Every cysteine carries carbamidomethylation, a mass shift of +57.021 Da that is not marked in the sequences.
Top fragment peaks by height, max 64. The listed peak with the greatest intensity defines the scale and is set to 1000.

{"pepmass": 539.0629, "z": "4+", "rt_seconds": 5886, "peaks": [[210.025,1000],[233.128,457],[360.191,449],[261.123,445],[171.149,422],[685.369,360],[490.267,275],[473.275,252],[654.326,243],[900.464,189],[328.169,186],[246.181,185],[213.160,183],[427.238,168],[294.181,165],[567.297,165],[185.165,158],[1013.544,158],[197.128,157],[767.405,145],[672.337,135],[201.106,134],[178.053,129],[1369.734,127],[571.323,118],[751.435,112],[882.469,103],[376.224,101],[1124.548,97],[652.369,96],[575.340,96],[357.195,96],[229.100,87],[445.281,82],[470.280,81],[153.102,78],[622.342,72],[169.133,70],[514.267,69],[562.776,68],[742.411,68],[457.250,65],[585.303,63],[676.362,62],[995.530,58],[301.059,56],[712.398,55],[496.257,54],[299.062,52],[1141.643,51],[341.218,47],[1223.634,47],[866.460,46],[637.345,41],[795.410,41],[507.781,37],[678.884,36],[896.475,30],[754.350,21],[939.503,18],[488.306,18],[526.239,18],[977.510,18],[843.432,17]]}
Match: VVPYVIIPMKLGMHSIEVK
Confidence: 0.99
Not ruled out: -
Molecular formula: C101H169N23O24S2 | Calculated monoisotopic mass: 2152.2152 Da | Precursor error: +3.4 ppm | Bond coverage: 10 of 18 | Precursor neutral mass: 2152.222 Da | Residues whose order the peaks leave open: P3-I7, P8-M9, I16-E17, V18-K19
Fragment assignments:
171.149: a2+
246.181: y2+
357.195: PMK internal
360.191: VPY internal
376.224: YVI internal
457.250: y12+++
470.280: IPMK internal
473.275: PYVI internal
488.306: y4+
571.323: y10++
575.340: y5+
652.369: y17+++
676.362: y12-H2O++
685.369: y12++
712.398: y6+
843.432: y7+
900.464: y8+
995.530: y9-H2O+
1013.544: y9+
1141.643: y10+
1369.734: y12+

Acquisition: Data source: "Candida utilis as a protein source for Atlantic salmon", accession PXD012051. Organism(s): Salmo salar. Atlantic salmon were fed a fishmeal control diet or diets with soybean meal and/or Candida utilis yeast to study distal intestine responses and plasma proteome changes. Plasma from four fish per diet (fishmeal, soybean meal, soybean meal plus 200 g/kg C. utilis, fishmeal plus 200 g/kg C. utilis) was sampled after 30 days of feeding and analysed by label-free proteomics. Recorded for this sample: material: blood plasma. Cleavage enzyme: trypsin. Spectra were acquired on Q Exactive.